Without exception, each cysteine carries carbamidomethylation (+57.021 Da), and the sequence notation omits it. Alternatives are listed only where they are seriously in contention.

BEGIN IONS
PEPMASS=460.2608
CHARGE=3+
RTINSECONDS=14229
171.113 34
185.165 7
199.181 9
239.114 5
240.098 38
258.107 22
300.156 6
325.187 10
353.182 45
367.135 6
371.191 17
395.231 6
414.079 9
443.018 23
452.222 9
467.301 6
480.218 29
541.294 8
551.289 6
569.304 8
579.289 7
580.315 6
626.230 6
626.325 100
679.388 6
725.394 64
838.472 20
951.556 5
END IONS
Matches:
- GLEQLLVGGS(+27.99)HLK: 0.85
- something unlisted: 0.15
PTMs: formylation on S10 | Calculated monoisotopic mass: 1377.7616 Da | Intensity explained: 73% | Bonds covered: 7 of 12 | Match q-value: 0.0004 | Source protein: Collagen alpha-1(VI) chain (COL6A1, P12109) | Residues: 136-148
Peak labels: y6 (626.33), y7 (725.39), int. LEQ-H2O (353.18), int. EQ-H2O (240.10), b2 (171.11), int. EQ (258.11), y8 (838.47), int. LEQ (371.19), y5 (569.30), b5 (541.29), b3 (300.16), int. GGS(+27.99)H (367.14), y5-H2O (551.29), y9 (951.56)

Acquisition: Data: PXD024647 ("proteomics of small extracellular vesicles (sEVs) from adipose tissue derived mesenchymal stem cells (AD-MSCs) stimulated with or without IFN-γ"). Organism(s): Homo sapiens. Experimental condition: strain: adipose tissue-derived mesenchymal stem cells (passage 4); material: small extracellular vesicles from culture supernatant; treatment: none (control); medium: serum-free advanced DMEM with GlutaMAX; time: 48 h conditioning; extract: ultracentrifugation-enriched small extracellular vesicles, tryptic digest. Protease for the digest: trypsin. Instrument used: Q Exactive HF.